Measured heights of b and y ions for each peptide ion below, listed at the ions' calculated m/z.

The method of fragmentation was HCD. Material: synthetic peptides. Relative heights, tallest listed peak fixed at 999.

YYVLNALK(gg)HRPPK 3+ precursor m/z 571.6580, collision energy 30
```text
693.92 (999) [y11^2+]
644.39 (400) [y10^2+]
775.45 (330) [y12^2+]
327.13 (170) [b2]
587.84 (160) [y9^2+]
341.22 (100) [y3]
634.38 (70) [y5]
530.82 (50) [y8^2+]
876.52 (50) [y6]
497.32 (30) [y4]
426.20 (20) [b3]
495.30 (20) [y7^2+]
989.60 (20) [y7]
1060.64 (10) [y8]
1174.68 (10) [y9]
```

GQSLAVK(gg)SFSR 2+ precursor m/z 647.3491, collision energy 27
```text
908.49 (999) [y7]
738.39 (649) [y5]
837.46 (619) [y6]
1108.61 (579) [y9]
496.25 (390) [y4]
186.09 (320) [b2]
1021.58 (260) [y8]
273.12 (250) [b3]
554.81 (220) [y9^2+]
511.29 (120) [y8^2+]
454.75 (90) [y7^2+]
409.22 (80) [y3]
457.24 (80) [b5]
798.45 (80) [b7]
262.15 (70) [y2]
419.23 (60) [y6^2+]
556.31 (60) [b6]
175.12 (50) [y1]
386.20 (40) [b4]
618.84 (30) [y10^2+]
885.48 (20) [b8]
369.70 (10) [y5^2+]
1032.55 (10) [b9]
1119.58 (10) [b10]
```

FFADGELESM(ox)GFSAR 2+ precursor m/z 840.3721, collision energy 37
```text
295.14 (999) [b2]
175.12 (540) [y1]
537.28 (505) [y5]
771.35 (435) [y7]
900.39 (353) [y8]
1013.47 (317) [y9]
333.19 (282) [y3]
246.16 (212) [y2]
1199.54 (176) [y11]
480.26 (141) [y4]
366.18 (118) [b3]
1385.60 (118) [y13]
684.31 (106) [y6]
1314.56 (106) [y12]
481.21 (35) [b4]
```

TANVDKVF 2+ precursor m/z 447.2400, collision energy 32
```text
173.09 (999) [b2]
166.09 (689) [y1]
508.28 (410) [y4]
287.14 (300) [b3]
721.39 (290) [y6]
393.25 (220) [y3]
607.34 (130) [y5]
265.15 (90) [y2]
501.23 (90) [b5]
728.39 (90) [b7]
386.20 (70) [b4]
792.43 (50) [y7]
361.20 (30) [y6^2+]
629.33 (20) [b6]
```

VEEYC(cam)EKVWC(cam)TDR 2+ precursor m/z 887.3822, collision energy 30
```text
737.30 (999) [y5]
773.33 (629) [y11^2+]
836.37 (518) [y6]
229.12 (481) [b2]
358.16 (481) [b3]
964.47 (444) [y7]
1253.54 (444) [y9]
1093.51 (407) [y8]
175.12 (333) [y1]
551.22 (333) [y4]
708.81 (333) [y10^2+]
837.85 (333) [y12^2+]
627.27 (259) [y9^2+]
1037.46 (259) [b8]
1416.60 (222) [y10]
1545.65 (185) [y11]
938.39 (148) [b7]
391.19 (111) [y3]
290.15 (74) [y2]
521.22 (74) [b4]
681.25 (37) [b5]
810.30 (37) [b6]
1223.54 (37) [b9]
```

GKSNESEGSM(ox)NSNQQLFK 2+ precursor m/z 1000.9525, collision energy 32
```text
294.18 (999) [y2]
186.12 (549) [b2]
407.27 (400) [y3]
147.11 (380) [y1]
535.32 (340) [y4]
978.50 (340) [y8]
1269.59 (330) [y11]
516.24 (280) [b5]
732.32 (280) [b7]
864.46 (280) [y7]
663.38 (220) [y5]
1485.66 (190) [y13]
777.43 (170) [y6]
273.16 (160) [b3]
789.34 (160) [b8]
733.79 (140) [b14^2+]
1398.63 (130) [y12]
603.27 (110) [b6]
876.37 (110) [b9]
1023.40 (90) [b10]
1125.54 (90) [y9]
```

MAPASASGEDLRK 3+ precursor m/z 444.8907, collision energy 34
```text
804.42 (999) [y7]
416.30 (919) [y3]
962.49 (919) [y9]
717.39 (609) [y6]
1033.53 (609) [y10]
517.27 (599) [y10^2+]
481.75 (559) [y9^2+]
565.79 (480) [y11^2+]
147.11 (460) [y1]
531.32 (440) [y4]
402.71 (430) [y7^2+]
875.46 (420) [y8]
203.08 (370) [b2]
438.23 (290) [y8^2+]
660.37 (200) [y5]
208.65 (160) [y3^2+]
359.20 (140) [y6^2+]
266.17 (60) [y4^2+]
303.21 (50) [y2]
601.31 (50) [y12^2+]
330.69 (40) [y5^2+]
```

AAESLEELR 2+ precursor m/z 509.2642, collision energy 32
```text
746.40 (999) [y6]
546.29 (669) [y4]
143.08 (649) [b2]
875.45 (619) [y7]
659.37 (380) [y5]
288.20 (320) [y2]
417.25 (310) [y3]
175.12 (160) [y1]
272.12 (100) [b3]
946.48 (70) [y8]
359.16 (50) [b4]
330.19 (40) [y5^2+]
373.71 (10) [y6^2+]
472.24 (10) [b5]
```

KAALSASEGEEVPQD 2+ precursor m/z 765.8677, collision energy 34
```text
359.16 (999) [y3]
262.10 (150) [y2]
1172.58 (130) [b12]
1073.51 (120) [b11]
542.33 (40) [b6]
758.40 (40) [b8]
944.47 (40) [b10]
384.26 (30) [b4]
458.22 (20) [y4]
471.29 (20) [b5]
629.36 (20) [b7]
815.43 (20) [b9]
```